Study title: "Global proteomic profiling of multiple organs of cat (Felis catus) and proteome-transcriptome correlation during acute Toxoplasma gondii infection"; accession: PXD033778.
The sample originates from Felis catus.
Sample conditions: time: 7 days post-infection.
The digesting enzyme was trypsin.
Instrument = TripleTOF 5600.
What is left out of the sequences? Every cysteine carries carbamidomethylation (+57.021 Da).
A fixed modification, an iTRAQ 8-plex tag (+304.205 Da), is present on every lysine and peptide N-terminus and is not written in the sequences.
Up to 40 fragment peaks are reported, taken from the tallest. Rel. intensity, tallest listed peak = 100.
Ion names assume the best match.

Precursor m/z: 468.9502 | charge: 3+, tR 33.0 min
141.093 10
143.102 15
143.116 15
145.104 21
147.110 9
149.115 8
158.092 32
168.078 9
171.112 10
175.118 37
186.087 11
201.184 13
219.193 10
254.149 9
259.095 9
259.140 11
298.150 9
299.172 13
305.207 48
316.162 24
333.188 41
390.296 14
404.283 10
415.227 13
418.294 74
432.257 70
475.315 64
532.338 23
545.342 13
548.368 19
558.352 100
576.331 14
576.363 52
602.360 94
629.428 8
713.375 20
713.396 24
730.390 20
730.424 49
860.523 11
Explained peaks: 143.116 [int(GI-CO)] | 158.092 [y1-NH3] | 171.112 [int(GI)] | 175.118 [y1] | 186.087 [int(QG)] | 259.140 [y2-NH3] | 299.172 [int(QGI)] | 316.162 [y3-NH3] | 333.188 [y3] | 390.296 [a1] | 415.227 [y4-NH3] | 418.294 [b1] | 432.257 [y4] | 475.315 [b2] | 545.342 [y5] | 548.368 [a3] | 558.352 [b3-H2O] | 576.363 [b3] | 602.360 [y6] | 713.396 [y7-NH3] | 730.424 [y7] | 860.523 [b6]
Proposed sequence: LGTVQGIVGTR
Posterior probability: 99%
Runners-up: none found
Elemental formula: C54[13C]7H109N18[15N]O18
Calculated monoisotopic mass: 1403.8403 Da
Precursor error: -8.2 ppm
Share of listed intensity explained: 75%
Backbone bonds with an ion: 9 of 10
Protein: Laminin subunit beta 2 (LAMB2, A0ABI8ASV9)